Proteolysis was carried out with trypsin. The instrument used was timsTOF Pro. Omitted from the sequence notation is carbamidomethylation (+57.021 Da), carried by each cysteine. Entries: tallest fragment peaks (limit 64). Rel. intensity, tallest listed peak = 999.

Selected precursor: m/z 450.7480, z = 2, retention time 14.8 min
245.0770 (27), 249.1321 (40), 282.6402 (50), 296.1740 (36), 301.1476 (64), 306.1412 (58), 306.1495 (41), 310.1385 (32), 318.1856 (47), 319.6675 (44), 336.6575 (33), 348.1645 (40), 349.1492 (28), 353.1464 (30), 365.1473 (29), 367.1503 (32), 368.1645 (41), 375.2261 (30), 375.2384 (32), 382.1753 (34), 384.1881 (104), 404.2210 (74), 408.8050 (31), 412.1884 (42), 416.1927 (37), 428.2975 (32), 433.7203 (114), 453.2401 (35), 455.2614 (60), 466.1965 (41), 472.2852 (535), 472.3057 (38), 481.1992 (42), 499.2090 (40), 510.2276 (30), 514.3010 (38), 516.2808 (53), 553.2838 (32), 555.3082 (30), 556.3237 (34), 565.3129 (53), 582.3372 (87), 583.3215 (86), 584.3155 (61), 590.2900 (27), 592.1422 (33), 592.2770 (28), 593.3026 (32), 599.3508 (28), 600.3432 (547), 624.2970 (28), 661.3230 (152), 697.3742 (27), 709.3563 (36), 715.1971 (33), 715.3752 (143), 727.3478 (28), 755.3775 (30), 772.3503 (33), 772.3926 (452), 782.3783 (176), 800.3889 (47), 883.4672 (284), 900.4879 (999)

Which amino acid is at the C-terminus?
R = arginine.

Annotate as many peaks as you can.
- 301.15: b3
- 375.24: y3
- 412.19: b4-NH3
- 455.26: y4-NH3
- 472.29: y4
- 582.34: y5-H2O
- 583.32: y5-NH3
- 600.34: y5
- 697.37: y6-H2O
- 709.36: b7-NH3
- 715.38: y6
- 755.38: y7-NH3
- 772.39: y7
- 900.49: precursor

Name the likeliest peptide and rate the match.
KGDQPTVR - confident, 99%

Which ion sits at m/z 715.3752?
m/z 715.3752 is assigned as y6, that is, the last 6 residues (DQPTVR), charge 1+.

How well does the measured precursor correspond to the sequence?
The mass error is -1.1 ppm, as the calculated m/z is 450.7485.

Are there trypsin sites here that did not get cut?
1, C-terminal to K1.

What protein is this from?
NAD-specific glutamate dehydrogenase GdhZ (gdhZ, A0A0H3C571), residues 70 to 77.